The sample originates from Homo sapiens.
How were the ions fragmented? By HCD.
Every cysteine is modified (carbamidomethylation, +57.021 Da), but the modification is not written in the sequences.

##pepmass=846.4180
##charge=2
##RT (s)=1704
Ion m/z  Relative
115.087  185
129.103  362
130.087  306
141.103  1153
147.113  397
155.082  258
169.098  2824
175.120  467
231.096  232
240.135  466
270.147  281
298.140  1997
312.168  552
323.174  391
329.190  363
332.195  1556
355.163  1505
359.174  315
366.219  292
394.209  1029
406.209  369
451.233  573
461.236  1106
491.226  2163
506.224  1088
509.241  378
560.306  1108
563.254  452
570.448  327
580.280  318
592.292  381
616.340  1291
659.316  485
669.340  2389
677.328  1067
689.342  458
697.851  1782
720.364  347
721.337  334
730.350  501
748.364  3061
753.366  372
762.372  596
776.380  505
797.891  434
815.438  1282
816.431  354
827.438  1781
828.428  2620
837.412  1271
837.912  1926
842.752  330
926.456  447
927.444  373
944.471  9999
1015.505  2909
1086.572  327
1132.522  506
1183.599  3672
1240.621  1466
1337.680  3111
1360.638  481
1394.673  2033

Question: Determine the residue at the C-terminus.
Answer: It is lysine (K).

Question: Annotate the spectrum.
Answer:
- y1-H2O, 129.103
- y1-NH3, 130.087
- a2, 141.103
- y1, 147.113
- int(GP), 155.082
- b2, 169.098
- int(PAA), 240.135
- a3, 270.147
- b3, 298.140
- int(PGPA), 323.174
- y3, 332.195
- b4, 355.163
- int(PGPAA), 394.209
- y4, 461.236
- b6-H2O, 491.226
- b6, 509.241
- y5, 560.306
- b8-H2O, 659.316
- y14++, 669.340
- b8, 677.328
- y6, 689.342
- y15++, 697.851
- a9, 720.364
- b9-H2O, 730.350
- b9, 748.364
- y16-H2O++, 753.366
- y16++, 762.372
- y7, 776.380
- y17++, 797.891
- prec-H2O++, 837.412
- prec-NH3++, 837.912
- y9-H2O, 926.456
- y9-NH3, 927.444
- y9, 944.471
- y10, 1015.505
- b13, 1132.522
- y12, 1183.599
- y13, 1240.621
- y14, 1337.680
- b15, 1360.638

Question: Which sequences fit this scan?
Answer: PAEGPGPAAPASEVEGQK
How sure: very high

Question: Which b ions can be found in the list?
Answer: b2, b3, b4, b6, b8, b9, b13 and b15.